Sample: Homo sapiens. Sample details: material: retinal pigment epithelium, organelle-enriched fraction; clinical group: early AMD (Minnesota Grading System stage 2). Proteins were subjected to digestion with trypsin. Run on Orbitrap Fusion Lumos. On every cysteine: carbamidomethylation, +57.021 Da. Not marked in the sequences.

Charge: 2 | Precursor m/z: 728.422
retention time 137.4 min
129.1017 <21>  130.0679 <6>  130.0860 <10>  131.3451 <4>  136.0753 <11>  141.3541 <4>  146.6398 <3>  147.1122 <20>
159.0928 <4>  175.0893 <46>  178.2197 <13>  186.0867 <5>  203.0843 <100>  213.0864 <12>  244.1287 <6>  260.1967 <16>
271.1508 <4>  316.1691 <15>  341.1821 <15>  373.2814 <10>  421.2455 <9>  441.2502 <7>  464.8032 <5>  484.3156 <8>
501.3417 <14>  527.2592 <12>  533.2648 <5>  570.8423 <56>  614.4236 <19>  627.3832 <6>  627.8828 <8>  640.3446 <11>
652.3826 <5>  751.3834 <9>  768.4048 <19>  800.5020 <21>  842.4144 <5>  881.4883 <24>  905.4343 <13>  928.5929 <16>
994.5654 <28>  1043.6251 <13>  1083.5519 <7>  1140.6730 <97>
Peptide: MAIPDKWIQLLK
P(correct): 0.99
Formula: C69H114N16O16S
Intensity explained: 80%
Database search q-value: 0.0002
Source protein: 1,4-alpha-glucan-branching enzyme (GBE1, Q04446)
Residues: 437-448
Organism: Homo sapiens
Order not fixed by the main ion series: M1-A2
What each peak is: [(147.1122, "y1 +K"), (260.1967, "y2 +L"), (373.2814, "y3 +L"), (501.3417, "y4 +Q"), (614.4236, "y5 +I"), (800.5020, "y6 +W"), (928.5929, "y7 +K"), (464.8032, "y7++"), (1043.6251, "y8 +D"), (1140.6730, "y9 +P"), (570.8423, "y9++"), (627.3832, "y10++ +I"), (203.0843, "b2 +MA"), (316.1691, "b3 +I"), (842.4144, "b7"), (1083.5519, "b9 +IQ"), (129.1017, "y1-H2O"), (130.0860, "y1-NH3"), (484.3156, "y4-NH3"), (175.0893, "a2"), (213.0864, "internal PD"), (244.1287, "internal DK"), (341.1821, "internal PDK"), (527.2592, "internal PDKW"), (640.3446, "internal PDKWI"), (768.4048, "internal PDKWIQ"), (159.0928, "imm(W)"), (627.8828, "y10++ M+1")]